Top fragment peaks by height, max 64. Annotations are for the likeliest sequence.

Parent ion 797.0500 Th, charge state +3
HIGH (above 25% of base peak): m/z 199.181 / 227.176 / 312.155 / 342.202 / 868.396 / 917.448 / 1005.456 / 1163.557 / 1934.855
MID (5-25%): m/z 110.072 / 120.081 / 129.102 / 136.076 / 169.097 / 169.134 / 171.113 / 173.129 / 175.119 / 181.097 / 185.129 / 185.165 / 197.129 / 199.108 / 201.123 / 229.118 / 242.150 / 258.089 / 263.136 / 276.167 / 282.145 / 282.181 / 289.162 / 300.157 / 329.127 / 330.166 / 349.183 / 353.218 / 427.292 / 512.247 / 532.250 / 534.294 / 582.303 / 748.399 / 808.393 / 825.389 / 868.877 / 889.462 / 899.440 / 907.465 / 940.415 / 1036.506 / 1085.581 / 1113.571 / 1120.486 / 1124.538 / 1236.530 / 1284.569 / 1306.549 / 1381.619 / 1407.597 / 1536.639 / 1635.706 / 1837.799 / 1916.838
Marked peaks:
175.119  y1
349.183  y3
512.247  y4
868.396  y7
1005.456  y8
1120.486  y9
1306.549  y11
1407.597  y12
1536.639  y13
1635.706  y14
868.877  y15^2
1837.799  y16
1934.855  y17
227.176  b2
342.202  b3
1916.838  y17-H2O
199.181  a2
171.113  int PT-CO
173.129  int TV-CO
181.097  int PT-H2O
199.108  int PT
201.123  int TV
229.118  int LD
282.145  int PTT-H2O
300.157  int PTT
312.155  int TVE-H2O
330.166  int TVE
110.072  imm H
136.076  imm Y
Proposed peptide: LLDLPTTVETADDHPQMYSSR
Reliability: confident
Precursor mass error: +0.6 ppm | Matched intensity: 60% | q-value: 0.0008 | Observed mass: 2388.128 Da | Order not fixed by the main ion series: A11-D12, P15-M17

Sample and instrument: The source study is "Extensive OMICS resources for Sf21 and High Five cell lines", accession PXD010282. The study covers Spodoptera frugiperda and Trichoplusia ni. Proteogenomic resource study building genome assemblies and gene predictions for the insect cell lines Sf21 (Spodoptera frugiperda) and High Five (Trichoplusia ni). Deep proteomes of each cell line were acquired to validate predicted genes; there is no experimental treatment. Recorded for this sample: strain: Sf21; material: cells; extract: tryptic peptides, high pH reversed-phase prefractionated; method: MaxQuant Andromeda peak list, HCD FTMS. Protease used: trypsin. Charge deconvolution was applied to those fragments whose charge was readable.